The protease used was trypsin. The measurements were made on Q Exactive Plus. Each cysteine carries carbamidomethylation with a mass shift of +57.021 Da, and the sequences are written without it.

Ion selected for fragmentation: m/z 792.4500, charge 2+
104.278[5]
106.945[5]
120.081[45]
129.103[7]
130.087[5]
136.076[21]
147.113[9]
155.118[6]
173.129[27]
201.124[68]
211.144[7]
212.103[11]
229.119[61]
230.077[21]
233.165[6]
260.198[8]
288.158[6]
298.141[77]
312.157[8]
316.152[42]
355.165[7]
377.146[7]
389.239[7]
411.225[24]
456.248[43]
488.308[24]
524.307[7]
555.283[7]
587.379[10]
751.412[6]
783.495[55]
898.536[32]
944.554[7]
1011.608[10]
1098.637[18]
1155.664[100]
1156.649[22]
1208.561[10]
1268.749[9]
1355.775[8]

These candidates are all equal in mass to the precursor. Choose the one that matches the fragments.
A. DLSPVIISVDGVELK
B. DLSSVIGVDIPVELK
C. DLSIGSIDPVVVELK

Best fit: C

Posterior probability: 99%
Ion assignments:
y1-H2O+	129.103
y1-NH3+	130.087
y1+	147.113
a2+	201.124
b2+	229.119
y2+	260.198
a3+	288.158
b3-H2O+	298.141
int DPV	312.157
b3+	316.152
y3+	389.239
b4-H2O+	411.225
y4+	488.308
int PVVVE	524.307
b6-H2O+	555.283
y5+	587.379
y7+	783.495
y8+	898.536
y9+	1011.608
y10+	1098.637
y11+	1155.664
y12+	1268.749
y13+	1355.775